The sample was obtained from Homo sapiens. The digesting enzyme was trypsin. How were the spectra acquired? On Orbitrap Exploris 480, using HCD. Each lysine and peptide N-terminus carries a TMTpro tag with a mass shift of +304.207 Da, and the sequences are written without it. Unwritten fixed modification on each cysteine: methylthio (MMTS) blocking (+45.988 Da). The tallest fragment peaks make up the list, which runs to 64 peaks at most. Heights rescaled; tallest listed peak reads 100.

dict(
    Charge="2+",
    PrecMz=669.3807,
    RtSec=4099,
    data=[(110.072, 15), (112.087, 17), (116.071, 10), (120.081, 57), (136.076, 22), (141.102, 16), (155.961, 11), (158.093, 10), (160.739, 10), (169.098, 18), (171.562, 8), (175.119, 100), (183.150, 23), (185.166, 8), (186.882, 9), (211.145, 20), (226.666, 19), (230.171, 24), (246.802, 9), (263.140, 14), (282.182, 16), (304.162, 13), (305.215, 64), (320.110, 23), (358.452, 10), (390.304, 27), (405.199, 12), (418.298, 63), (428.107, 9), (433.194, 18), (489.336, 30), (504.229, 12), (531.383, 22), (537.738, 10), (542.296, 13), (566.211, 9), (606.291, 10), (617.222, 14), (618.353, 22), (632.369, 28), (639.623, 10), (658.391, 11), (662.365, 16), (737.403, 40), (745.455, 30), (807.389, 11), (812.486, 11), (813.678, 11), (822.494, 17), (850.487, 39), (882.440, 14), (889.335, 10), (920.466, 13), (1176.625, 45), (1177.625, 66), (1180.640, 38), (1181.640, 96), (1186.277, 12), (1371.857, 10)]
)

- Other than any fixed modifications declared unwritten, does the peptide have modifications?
  No, nothing to report.

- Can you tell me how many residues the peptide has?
  Residues: 9.

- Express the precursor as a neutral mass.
  Mass (neutral) 1336.747 Da, computed as (m/z − 1.00728) × 2.

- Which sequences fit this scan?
  LLCGLLAER
Confidence: firm, 99%

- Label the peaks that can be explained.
  112.09 R-NH3 immonium | 158.09 y1-NH3 | 175.12 y1 | 304.16 y2 | 305.22 whole tag | 320.11 internal LCG | 390.30 a1 | 418.30 b1 | 433.19 internal LCGL | 531.38 b2 | 658.39 y6 | 662.37 b3-H2O | 737.40 b4 | 807.39 y7 | 822.49 a5 | 850.49 b5 | 920.47 y8

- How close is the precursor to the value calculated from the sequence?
  We calculate m/z 669.3839, so the error is -4.7 ppm.

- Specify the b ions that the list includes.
  b1, b2, b4 and b5.

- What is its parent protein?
  Macrophage migration inhibitory factor (MIF, P14174), residues 79 to 87.

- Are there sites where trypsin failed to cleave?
  Missed sites: 0.